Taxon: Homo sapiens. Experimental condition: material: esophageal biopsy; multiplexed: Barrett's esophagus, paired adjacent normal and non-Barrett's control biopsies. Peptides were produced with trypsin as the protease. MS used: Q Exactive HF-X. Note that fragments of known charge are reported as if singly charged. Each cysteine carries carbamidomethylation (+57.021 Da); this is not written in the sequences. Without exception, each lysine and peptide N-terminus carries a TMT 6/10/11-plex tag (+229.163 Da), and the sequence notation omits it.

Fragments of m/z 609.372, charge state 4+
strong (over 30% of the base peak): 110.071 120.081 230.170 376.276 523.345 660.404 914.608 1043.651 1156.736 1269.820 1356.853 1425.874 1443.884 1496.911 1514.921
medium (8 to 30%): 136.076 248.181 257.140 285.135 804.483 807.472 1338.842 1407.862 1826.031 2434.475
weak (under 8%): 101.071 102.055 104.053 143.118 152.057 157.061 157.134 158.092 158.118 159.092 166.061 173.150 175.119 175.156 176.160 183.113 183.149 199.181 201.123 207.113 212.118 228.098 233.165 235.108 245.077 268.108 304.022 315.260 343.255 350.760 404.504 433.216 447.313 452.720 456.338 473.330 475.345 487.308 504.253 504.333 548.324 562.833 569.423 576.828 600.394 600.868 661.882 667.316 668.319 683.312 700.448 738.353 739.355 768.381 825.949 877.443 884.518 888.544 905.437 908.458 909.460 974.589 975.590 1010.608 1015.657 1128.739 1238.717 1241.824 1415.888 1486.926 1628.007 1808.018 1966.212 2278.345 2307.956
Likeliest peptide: LKVDELISSAIFHFK (99%)
Explained intensity: 81%
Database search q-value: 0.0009
Order not shown by the fragments: V3-D4
Identified fragments:
| m/z | ion |
|---|---|
| 102.055 | imm E |
| 110.071 | imm H |
| 120.081 | imm F |
| 183.113 | internal IS-H2O |
| 201.123 | internal IS |
| 230.170 | whole tag |
| 245.077 | internal DE |
| 257.140 | internal FH-CO |
| 285.135 | internal FH |
| 315.260 | a1 |
| 343.255 | b1 |
| 350.760 | b2++ |
| 376.276 | y1 |
| 523.345 | y2 |
| 660.404 | y3 |
| 807.472 | y4 |
| 914.608 | b4 |
| 1015.657 | a5 |
| 1043.651 | b5 |
| 1128.739 | a6 |
| 1156.736 | b6 |
| 1241.824 | a7 |
| 1269.820 | b7 |
| 1338.842 | b8-H2O |
| 1356.853 | b8 |
| 1415.888 | a9 |
| 1425.874 | b9-H2O |
| 1443.884 | b9 |
| 1486.926 | a10 |
| 1496.911 | b10-H2O |
| 1514.921 | b10 |
| 1628.007 | b11 |
| 2434.475 | p |